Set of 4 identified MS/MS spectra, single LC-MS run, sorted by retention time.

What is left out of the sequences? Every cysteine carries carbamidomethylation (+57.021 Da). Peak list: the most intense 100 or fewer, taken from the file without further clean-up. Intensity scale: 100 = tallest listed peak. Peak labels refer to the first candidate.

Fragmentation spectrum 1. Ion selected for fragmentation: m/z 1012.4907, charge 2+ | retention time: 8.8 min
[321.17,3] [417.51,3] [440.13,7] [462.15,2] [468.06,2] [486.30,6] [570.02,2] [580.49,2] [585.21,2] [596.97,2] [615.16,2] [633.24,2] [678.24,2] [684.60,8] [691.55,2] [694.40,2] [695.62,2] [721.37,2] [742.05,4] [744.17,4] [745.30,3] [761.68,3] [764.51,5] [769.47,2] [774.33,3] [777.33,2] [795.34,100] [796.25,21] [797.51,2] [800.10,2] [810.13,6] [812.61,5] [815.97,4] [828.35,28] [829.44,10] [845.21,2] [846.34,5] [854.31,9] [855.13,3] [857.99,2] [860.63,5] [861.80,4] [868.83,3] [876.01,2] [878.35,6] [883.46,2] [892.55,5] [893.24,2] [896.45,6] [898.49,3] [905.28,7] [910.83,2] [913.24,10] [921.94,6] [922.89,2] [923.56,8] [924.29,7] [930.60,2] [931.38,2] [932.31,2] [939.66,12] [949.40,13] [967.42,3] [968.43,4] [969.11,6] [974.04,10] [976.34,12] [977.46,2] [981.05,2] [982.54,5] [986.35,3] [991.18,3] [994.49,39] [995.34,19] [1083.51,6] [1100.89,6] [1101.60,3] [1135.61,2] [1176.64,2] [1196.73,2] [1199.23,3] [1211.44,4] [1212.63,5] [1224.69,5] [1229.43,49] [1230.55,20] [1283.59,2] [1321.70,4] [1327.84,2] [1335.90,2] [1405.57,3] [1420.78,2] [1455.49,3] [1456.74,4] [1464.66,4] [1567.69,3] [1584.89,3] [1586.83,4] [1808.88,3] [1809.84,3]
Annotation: [(440.13, "y4"), (795.34, "y7 +PEE"), (854.31, "y15++"), (1808.88, "y16 +T"), (1229.43, "b11"), (1455.49, "b13 +PE"), (828.35, "b15++ +EA"), (893.24, "y8-NH3"), (1464.66, "y13-H2O"), (939.66, "y17-H2O++"), (883.46, "b8-H2O"), (982.54, "b9-H2O"), (1211.44, "b11-H2O"), (1212.63, "b11-NH3"), (1567.69, "b14-NH3"), (796.25, "y7 13C"), (1230.55, "b11 13C"), (1809.84, "y16 13C")]
Rank 1: KSTPKEETVNDPEEAGHR
Reliability: 0.99
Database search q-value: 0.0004
Measured neutral mass: 2022.967 Da

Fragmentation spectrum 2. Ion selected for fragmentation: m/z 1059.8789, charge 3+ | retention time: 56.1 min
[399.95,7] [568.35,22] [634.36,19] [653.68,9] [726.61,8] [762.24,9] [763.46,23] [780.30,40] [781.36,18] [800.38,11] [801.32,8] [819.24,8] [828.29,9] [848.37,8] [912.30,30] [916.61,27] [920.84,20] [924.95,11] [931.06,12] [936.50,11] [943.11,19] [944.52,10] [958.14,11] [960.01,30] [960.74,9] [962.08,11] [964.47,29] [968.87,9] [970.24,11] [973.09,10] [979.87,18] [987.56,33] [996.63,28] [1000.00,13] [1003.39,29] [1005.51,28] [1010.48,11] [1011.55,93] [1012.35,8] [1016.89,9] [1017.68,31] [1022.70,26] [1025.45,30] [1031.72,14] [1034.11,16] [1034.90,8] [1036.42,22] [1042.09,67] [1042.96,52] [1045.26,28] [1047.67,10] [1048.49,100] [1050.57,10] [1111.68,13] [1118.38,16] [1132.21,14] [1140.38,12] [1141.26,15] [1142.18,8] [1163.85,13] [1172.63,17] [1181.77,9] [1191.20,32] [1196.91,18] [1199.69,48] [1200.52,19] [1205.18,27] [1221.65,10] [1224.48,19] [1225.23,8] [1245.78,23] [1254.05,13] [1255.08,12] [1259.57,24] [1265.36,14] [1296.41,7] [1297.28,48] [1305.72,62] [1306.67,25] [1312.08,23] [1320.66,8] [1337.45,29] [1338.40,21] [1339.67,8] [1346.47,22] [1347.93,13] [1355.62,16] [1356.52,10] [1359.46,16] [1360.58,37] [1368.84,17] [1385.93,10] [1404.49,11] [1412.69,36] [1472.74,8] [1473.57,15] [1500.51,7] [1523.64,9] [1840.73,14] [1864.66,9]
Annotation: [(568.35, "y5"), (780.30, "y7 +PD"), (1172.63, "y10 +TQY"), (1259.57, "y11 +S"), (828.29, "y15++"), (1840.73, "y16 +W"), (920.84, "y16++"), (1034.11, "y18++ +II"), (1254.05, "y22++"), (1312.08, "y23++ +D"), (1368.84, "y24++ +N"), (1404.49, "y25++ +A"), (1111.68, "b11"), (848.37, "b16++"), (916.61, "b17++ +H"), (960.01, "b18++ +S"), (1118.38, "b21++ +STQ"), (1199.69, "b22++ +Y"), (1305.72, "b24++ +PD"), (1355.62, "b25++ +V"), (1412.69, "b26++ +N"), (987.56, "b27+++ +H"), (1011.55, "b28+++ +A"), (763.46, "y7-NH3"), (1320.66, "b13-NH3"), (1045.26, "b20-H2O++"), (1003.39, "y27+++ or b19++"), (1346.47, "y12 or b25-H2O++"), (781.36, "y7 13C")]
Rank 1: LGVTANDVKNVIIWGNHSSTQYPDVNHAK
Reliability: 0.99
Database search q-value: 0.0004
Measured neutral mass: 3176.615 Da

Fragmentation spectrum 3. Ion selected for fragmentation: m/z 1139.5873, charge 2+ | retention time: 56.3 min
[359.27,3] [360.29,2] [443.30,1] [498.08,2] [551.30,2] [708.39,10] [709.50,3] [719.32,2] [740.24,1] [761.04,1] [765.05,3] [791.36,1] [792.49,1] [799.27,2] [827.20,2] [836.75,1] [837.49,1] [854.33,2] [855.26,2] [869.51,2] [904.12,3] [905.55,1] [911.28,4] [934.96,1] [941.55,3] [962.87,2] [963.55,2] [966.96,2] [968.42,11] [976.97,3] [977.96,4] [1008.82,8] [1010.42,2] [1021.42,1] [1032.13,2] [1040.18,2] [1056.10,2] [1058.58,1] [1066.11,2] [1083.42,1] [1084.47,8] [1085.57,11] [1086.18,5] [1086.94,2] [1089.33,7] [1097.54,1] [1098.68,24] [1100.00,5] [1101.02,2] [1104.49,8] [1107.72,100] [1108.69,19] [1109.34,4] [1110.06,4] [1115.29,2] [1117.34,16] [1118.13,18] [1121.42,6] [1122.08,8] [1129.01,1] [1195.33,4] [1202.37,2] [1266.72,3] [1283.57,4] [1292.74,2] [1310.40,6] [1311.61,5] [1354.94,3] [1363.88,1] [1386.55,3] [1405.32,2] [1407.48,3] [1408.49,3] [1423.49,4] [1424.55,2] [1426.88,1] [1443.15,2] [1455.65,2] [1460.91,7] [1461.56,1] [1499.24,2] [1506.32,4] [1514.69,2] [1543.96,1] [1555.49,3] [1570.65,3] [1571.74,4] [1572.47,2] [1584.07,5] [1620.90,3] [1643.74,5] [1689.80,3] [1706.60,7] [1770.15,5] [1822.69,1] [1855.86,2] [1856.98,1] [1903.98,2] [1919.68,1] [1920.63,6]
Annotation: [(359.27, "y3 +LAR"), (708.39, "y6 +PHD"), (855.26, "y7 +M(ox)"), (968.42, "y8 +L"), (1706.60, "y15"), (1195.33, "b11"), (1310.40, "b12 +D"), (1423.49, "b13 +L"), (1570.65, "b14 +M(ox)"), (1689.80, "y15-NH3"), (709.50, "y6 13C"), (1424.55, "b13 13C"), (1571.74, "b14 13C")]
Rank 1: TPFLLSGTSYKDLM(ox)PHDLAR
Reliability: 0.90
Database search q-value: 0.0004
Measured neutral mass: 2277.160 Da

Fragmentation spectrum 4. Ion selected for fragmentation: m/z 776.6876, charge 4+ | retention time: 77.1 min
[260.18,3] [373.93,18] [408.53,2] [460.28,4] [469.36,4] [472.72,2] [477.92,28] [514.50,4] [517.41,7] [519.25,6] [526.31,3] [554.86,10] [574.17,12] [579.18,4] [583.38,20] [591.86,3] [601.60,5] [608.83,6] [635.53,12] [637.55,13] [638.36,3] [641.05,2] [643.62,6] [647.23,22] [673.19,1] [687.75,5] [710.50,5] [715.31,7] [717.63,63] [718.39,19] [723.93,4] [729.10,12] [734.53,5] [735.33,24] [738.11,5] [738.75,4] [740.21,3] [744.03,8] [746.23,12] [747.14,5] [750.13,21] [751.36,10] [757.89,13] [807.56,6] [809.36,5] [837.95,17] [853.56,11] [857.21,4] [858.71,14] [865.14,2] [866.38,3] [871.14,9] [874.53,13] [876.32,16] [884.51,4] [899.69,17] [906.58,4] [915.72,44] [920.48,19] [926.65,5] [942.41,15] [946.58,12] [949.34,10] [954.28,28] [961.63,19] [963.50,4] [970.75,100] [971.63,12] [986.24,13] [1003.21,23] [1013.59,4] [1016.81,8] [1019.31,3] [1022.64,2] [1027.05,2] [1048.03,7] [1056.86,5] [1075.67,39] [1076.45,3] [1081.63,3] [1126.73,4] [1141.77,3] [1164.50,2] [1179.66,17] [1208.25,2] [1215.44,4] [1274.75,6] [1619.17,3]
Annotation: [(260.18, "y2 +LK"), (746.23, "y6"), (373.93, "y6++"), (874.53, "y7 +Q"), (1003.21, "y8 +E"), (970.75, "y17++"), (647.23, "y17+++"), (1027.05, "y18++ +L"), (1075.67, "y19++ +P"), (717.63, "y19+++"), (740.21, "b7"), (954.28, "b9 +LT"), (477.92, "b9++"), (526.31, "b10++ +P"), (1164.50, "b11 +L"), (915.72, "b17++"), (1179.66, "b22++"), (899.69, "b25+++ +PEL"), (729.10, "y6-NH3"), (986.24, "y8-NH3"), (961.63, "y17-H2O++"), (735.33, "b14-H2O++"), (744.03, "b21+++ or b14++"), (747.14, "y6 13C")]
Rank 1: SQGKPIELTPLPLLKDVPSSEQPELFLK
Reliability: 0.99
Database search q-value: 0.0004
Measured neutral mass: 3102.721 Da

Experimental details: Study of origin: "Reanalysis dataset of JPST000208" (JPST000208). The specimen is from Homo sapiens. Sample details: material: cultured cells; health: colorectal cancer; mixed cell lines: SW480 (non-metastatic) and SW620 (metastatic). Peptides were generated by digestion with trypsin. Run on LTQ Orbitrap Velos. Low-resolution MS/MS; allow 0.5 m/z on fragment masses.